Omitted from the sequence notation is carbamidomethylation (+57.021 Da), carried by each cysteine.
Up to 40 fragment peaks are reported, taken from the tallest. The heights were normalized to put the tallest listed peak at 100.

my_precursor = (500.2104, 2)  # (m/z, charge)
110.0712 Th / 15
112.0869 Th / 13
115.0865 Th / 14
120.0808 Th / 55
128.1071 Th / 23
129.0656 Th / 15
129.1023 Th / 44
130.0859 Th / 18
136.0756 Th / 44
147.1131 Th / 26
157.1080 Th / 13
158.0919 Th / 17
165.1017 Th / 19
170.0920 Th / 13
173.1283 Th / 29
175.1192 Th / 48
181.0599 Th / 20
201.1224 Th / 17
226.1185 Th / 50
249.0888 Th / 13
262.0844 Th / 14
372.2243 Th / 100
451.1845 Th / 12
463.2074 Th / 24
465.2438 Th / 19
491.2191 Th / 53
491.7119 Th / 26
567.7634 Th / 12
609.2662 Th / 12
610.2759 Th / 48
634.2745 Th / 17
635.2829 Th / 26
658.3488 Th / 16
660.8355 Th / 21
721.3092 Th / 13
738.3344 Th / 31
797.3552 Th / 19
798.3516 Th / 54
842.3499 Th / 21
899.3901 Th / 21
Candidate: NM(ox)QFCQR, 0.99
Monoisotopic mass: 998.4062 Da; Precursor error: +0.0 ppm; Share of listed intensity explained: 26%; Bonds covered: 4 of 6; Source protein: Cadherin-1 (Cdh1, P09803); Taxon: Mus musculus; Observed mass: 998.406 Da; Order taken from the database: N1-M2, C5-Q6
Fragment matches: imm R-NH3 (112.0869) | imm F (120.0808) | y1-H2O (157.1080) | y1-NH3 (158.0919) | y1 (175.1192) | b2 (262.0844) | y3 (463.2074) | y4 (610.2759) | y5-NH3 (721.3092) | y5 (738.3344)

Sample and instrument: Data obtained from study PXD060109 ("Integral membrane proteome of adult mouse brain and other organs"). The sample was obtained from Mus musculus. enzyme=trypsin.